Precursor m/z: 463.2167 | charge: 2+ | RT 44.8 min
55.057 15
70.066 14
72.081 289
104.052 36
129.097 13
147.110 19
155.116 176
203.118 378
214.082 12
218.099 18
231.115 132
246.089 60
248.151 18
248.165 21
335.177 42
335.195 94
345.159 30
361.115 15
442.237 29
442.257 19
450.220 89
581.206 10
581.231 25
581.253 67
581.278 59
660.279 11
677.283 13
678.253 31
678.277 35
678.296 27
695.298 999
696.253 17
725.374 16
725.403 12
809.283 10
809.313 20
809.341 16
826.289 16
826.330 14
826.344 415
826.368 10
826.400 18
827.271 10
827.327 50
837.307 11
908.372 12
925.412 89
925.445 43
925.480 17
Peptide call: VMNMDSTK
Est. probability: 0.99
Molecular formula: C36H64N10O14S2
Theoretical neutral mass: 924.4045 Da
Cleavages seen: 7 of 7
Protein: Glycerol dehydratase (Lreu_1747, A5VMB2)
Precursor neutral mass: 924.419 Da
Order not fixed by the main ion series: none
Peak assignments:
y1: 147.110
y2: 248.165
y3: 335.195
y4: 450.220
y5: 581.253
y6: 695.298
y7: 826.344
b2: 231.115
b3: 345.159
b6: 678.253
y6-H2O: 677.283
y6-NH3: 678.277
y7-NH3: 809.313
a2: 203.118
precursor: 925.412
int(MN-CO): 218.099
int(MN): 246.089
int(NMD): 361.115
V immonium: 72.081
M immonium: 104.052

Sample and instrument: Sample conditions: organism: Lactobacillus reuteri; strain: ATCC 23272; material: cell pellet; time: 60 h growth; medium: MRS broth, anaerobic. Protease: trypsin. The measurements were made on TripleTOF 5600.